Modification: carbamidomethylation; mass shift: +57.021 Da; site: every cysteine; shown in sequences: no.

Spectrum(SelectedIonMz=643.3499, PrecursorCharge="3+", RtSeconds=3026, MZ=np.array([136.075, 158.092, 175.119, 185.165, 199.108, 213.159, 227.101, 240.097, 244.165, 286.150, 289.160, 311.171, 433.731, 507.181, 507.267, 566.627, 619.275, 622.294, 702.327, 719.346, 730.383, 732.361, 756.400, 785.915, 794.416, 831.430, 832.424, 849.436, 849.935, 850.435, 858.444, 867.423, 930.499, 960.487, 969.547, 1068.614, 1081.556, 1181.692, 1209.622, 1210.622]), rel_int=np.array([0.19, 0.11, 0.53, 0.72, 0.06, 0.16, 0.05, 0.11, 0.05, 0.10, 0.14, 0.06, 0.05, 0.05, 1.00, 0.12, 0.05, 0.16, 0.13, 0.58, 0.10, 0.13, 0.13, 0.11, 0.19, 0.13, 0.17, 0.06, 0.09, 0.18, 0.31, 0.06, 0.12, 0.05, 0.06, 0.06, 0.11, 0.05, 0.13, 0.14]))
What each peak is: 175.119: y1; 507.267: y4; 622.294: y5; 719.346: y6; 832.424: y7; 960.487: y8; 730.383: y12^2; 794.416: y13^2; 858.444: y14^2; 213.159: b2; 158.092: y1-NH3; 286.150: y2-NH3; 702.327: y6-NH3; 849.436: y14-H2O^2; 849.935: y14-NH3^2; 185.165: a2; 850.435: y14-NH3^2 M+1
Best hit: VIQQTIREQLPDGFQR
Posterior probability: 0.99
Formula: C84H138N26O26 | Mass error: +0.2 ppm | Share of listed intensity explained: 68% | Backbone bonds with an ion: 9 of 15 | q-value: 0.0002 | Measured neutral mass: 1927.028 Da

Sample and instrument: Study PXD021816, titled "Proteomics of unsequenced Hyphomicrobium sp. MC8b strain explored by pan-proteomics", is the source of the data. Sample from Hyphomicrobium sp. MC8b. Digestion protease: trypsin. Instrument for these spectra: Q Exactive HF.